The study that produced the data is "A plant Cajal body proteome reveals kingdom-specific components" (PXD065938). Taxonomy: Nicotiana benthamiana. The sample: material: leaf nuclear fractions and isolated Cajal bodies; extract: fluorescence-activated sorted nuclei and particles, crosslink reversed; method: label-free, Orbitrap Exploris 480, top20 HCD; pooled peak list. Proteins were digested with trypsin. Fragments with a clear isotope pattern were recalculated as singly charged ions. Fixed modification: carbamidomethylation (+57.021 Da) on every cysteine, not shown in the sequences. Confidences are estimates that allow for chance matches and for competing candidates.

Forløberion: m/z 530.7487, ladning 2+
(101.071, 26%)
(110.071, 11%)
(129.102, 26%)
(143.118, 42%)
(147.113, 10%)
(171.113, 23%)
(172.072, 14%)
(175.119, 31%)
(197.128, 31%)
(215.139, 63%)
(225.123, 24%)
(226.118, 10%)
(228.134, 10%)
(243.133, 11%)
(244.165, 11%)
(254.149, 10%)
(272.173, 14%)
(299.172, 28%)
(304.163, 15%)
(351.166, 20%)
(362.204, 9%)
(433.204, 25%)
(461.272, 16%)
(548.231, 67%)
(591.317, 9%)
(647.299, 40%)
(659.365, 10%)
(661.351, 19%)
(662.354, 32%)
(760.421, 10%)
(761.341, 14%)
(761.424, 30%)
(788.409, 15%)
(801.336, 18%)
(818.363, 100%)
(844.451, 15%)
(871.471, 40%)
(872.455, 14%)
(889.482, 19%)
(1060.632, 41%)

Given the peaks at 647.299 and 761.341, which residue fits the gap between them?
The observed gap, 114.042, agrees with the residue mass of asparagine (N), 114.043.

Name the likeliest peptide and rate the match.
ELGNVDEER
Estimated confidence: confident, 99%

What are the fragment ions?
m/z 143.118: internal LG-CO
m/z 171.113: internal LG
m/z 172.072: internal GN
m/z 175.119: y1+
m/z 215.139: a2+
m/z 225.123: b2-H2O+
m/z 243.133: b2+
m/z 304.163: y2+
m/z 433.204: y3+
m/z 548.231: y4+
m/z 647.299: y5+
m/z 761.341: y6+
m/z 801.336: y7-NH3+
m/z 818.363: y7+

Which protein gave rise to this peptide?
Protein STABILIZED1-like isoform X1 (LOC104243879, A0A1U7XZP6, Nicotiana sylvestris), residues 762 to 770; the same sequence is also encoded elsewhere (other genes: 4).

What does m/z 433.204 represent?
The ion y3+ accounts for m/z 433.204: the last 3 residues (EER), charge 1+.